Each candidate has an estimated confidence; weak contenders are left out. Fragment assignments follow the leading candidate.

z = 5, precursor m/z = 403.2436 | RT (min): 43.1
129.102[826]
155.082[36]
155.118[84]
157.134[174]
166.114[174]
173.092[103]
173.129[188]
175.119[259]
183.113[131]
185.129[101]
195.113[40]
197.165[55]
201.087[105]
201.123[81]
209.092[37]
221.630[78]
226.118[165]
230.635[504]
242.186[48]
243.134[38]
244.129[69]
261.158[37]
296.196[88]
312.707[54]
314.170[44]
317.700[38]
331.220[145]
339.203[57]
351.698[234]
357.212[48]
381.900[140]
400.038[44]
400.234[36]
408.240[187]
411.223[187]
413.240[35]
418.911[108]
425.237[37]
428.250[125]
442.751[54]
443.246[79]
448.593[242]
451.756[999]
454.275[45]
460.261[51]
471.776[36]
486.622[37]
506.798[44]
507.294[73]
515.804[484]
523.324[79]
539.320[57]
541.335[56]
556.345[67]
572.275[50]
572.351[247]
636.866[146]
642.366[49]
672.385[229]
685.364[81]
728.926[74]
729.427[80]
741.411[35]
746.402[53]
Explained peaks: {"157.134": "int AL-28", "166.114": "y2^2+", "173.092": "int AE-28", "173.129": "int SL-28", "175.119": "y1", "183.113": "b2-17", "185.129": "int AL", "201.087": "int AE", "201.123": "int SL", "221.630": "y3-18^2+", "230.635": "y3^2+", "242.186": "int KI", "243.134": "int EI", "244.129": "int DK", "296.196": "b3-17", "314.170": "int IAE", "331.220": "y2", "351.698": "y5^2+", "357.212": "int LDK", "381.900": "y9^3+", "408.240": "y6^2+", "411.223": "b4-17", "428.250": "b4", "442.751": "y7-18^2+", "443.246": "y7-17^2+", "448.593": "y11^3+", "451.756": "y7^2+", "460.261": "y3", "506.798": "y8-18^2+", "507.294": "y8-17^2+", "515.804": "y8^2+", "539.320": "b5-17", "556.345": "b5", "572.275": "y4-17", "572.351": "y9^2+", "636.866": "y10^2+", "672.385": "y11^2+", "685.364": "y5-17", "728.926": "y12^2+", "729.427": "y12^2+ isotope"}
Match: KALDKIAEIKSLLEERR (prob. 99%)
Mods: none; Calculated monoisotopic mass: 2011.1790 Da; Precursor mass error: +1.3 ppm; Cleavages seen: 12 of 16; Protein: SAGA-associated factor 29 (SGF29, Q96ES7); Residues: 79-95; Order not fixed by the main ion series: K1-D4, L13-E14

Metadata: Organism(s): Homo sapiens. Digestion protease: trypsin. The peptide ions were fragmented by HCD.